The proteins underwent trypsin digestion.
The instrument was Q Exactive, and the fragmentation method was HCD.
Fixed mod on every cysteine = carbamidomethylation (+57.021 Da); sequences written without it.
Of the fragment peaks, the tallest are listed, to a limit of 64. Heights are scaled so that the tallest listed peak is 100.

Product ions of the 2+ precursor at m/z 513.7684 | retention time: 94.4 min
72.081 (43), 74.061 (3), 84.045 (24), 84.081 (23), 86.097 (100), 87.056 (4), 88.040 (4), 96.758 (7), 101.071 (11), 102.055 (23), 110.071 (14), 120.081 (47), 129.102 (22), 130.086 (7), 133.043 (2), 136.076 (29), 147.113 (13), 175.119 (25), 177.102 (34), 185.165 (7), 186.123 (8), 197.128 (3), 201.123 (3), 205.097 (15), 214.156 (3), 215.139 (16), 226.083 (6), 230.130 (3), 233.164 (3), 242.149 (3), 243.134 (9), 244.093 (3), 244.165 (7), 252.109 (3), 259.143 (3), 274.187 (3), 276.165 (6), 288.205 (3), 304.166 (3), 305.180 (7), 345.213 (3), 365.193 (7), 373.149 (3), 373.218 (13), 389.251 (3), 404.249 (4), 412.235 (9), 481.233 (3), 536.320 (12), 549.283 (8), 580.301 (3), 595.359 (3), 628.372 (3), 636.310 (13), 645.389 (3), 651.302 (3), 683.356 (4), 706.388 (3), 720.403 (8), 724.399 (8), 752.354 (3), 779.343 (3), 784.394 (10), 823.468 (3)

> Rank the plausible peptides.
LETM(+15.99)YVVR, probability 0.98

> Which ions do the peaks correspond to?
immonium V: 72.081
immonium T: 74.061
immonium E-H2O: 84.045
immonium L/I: 86.097
immonium E: 102.055
immonium Y: 136.076
y_1: 175.119
a_2: 215.139
b_2: 243.134
y_2: 274.187
y_4: 536.320
y_5: 683.356
y_6-CH4SO: 720.403
Another precursor seems to contribute: GFVEIHTPK (2+), giving y_1 147.113, b_2 205.097, y_2 244.165, b_3 304.166, y_3 345.213, y_5 595.359, y_6 724.399, b_7 784.394, y_7 823.468